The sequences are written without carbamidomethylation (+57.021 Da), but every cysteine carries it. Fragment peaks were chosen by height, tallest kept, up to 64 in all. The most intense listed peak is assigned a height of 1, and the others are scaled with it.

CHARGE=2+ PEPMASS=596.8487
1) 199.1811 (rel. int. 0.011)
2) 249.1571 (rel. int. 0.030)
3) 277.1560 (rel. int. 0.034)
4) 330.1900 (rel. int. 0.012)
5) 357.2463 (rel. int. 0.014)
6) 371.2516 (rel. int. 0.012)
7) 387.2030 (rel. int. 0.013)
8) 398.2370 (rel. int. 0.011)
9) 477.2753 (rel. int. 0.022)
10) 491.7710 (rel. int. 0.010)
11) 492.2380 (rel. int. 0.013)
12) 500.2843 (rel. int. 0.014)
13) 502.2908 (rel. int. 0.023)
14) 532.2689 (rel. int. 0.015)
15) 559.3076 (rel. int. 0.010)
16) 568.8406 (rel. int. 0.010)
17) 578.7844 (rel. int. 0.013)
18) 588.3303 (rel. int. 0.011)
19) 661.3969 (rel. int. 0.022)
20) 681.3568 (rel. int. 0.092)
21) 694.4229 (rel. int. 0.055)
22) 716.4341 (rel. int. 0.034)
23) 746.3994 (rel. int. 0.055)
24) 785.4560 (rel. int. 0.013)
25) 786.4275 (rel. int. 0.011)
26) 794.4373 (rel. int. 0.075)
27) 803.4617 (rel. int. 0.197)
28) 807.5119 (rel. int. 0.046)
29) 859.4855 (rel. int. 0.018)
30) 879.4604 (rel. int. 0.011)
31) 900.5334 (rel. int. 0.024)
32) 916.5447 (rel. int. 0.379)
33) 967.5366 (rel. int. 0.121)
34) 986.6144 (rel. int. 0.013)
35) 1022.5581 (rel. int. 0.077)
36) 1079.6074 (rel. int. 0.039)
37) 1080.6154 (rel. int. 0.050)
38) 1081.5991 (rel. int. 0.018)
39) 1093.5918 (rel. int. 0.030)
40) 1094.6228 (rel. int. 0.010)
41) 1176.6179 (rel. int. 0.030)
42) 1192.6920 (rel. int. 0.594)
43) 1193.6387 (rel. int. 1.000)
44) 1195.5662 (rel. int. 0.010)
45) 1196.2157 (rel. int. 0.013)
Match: LYLSK[+86.0368]NQLK
P(correct): 70%
Next best: LYLSKNQLK[+86.0368] 20%
Protein match: Decorin (Dcn, P28654)
Matched peaks (top candidate): 502.2908 y4, 716.4341 y5, 803.4617 y6, 916.5447 y7, 1079.6074 y8, 277.1560 b2, 477.2753 b4, 785.4560 y6-H2O, 786.4275 y6-NH3, 249.1571 a2, 588.3303 parent-NH3^2, 1192.6920 parent, 1080.6154 y8 13C

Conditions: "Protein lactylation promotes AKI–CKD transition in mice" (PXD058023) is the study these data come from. Sample species: Mus musculus. The sample: material: kidney. Proteins were digested with trypsin. The mass spectrometer was timsTOF Pro. Where isotope peaks gave a fragment's charge, it was converted to its singly charged m/z.